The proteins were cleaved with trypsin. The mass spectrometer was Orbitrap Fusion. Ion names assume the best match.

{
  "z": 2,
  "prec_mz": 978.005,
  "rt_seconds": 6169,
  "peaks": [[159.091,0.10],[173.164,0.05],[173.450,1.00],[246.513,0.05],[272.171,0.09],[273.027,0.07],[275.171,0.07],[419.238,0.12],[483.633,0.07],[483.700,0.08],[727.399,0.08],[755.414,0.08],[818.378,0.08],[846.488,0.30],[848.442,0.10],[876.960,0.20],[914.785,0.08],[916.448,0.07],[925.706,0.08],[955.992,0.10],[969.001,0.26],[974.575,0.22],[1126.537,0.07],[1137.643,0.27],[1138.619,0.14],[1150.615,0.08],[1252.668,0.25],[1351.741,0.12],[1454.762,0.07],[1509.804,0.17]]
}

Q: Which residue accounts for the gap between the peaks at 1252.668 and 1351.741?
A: They sit 99.073 apart, and that matches valine (V) (residue mass 99.068).

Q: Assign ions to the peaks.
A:
- y2, 272.171
- y3, 419.238
- y8, 846.488
- y9, 974.575
- y10, 1137.643
- y11, 1252.668
- y12, 1351.741
- y14, 1509.804
- y14^2, 755.414
- y15^2, 848.442
- y16^2, 876.960
- b8, 818.378
- parent-H2O^2, 969.001
- W immonium, 159.091

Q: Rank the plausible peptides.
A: TTGWGTVDYKGATVVFPR, 99%